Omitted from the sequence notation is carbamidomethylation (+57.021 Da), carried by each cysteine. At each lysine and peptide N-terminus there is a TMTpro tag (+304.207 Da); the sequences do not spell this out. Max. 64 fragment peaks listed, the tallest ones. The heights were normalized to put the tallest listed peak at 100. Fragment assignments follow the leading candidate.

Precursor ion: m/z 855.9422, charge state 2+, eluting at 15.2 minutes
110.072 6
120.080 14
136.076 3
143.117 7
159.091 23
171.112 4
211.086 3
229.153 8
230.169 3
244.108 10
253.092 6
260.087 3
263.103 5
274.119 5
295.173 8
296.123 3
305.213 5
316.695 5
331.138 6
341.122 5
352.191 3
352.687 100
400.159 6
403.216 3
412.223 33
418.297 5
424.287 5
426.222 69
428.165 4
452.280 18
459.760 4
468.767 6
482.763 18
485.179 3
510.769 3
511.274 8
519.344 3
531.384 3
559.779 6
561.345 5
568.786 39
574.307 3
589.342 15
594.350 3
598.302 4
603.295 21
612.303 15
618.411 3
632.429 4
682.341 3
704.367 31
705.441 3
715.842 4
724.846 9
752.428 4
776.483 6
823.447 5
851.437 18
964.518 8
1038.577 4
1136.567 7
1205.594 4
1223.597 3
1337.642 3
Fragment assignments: 452.280 is b1 | 589.342 is b2 | 704.367 is b3 | 851.437 is b4 | 964.518 is b5 | 511.274 is b6(2+) | 1136.567 is b7 | 568.786 is b7(2+) | 1223.597 is b8 | 612.303 is b8(2+) | 559.779 is b7-H2O(2+) | 1205.594 is b8-H2O | 603.295 is b8-H2O(2+) | 724.846 is b10-H2O(2+) | 424.287 is a1 | 561.345 is a2 | 260.087 is internal GDS | 331.138 is internal SWG | 400.159 is internal HDF | 110.072 is immonium H | 120.080 is immonium F | 159.091 is immonium W | 305.213 is whole tag
Candidate sequences:
- FHDFLGDSWGIL, 0.99
Formula: C76[13C]7H116N16[15N]2O21 | Monoisotopic mass: 1709.8738 Da | Precursor mass error: -2.3 ppm | Matched intensity: 42% | Backbone bonds with an ion: 8 of 11 | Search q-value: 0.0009 | Taxon: Homo sapiens | Observed mass: 1709.870 Da | Residues the ladder does not order: W9-L12

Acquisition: Source organism: Homo sapiens. Sample conditions: run type: fraction series; material: spinal cord tissue; extract: high-pH reversed-phase peptide fraction; fraction: 05. Digestion enzyme: trypsin. How were the spectra acquired? On Orbitrap Astral, using HCD.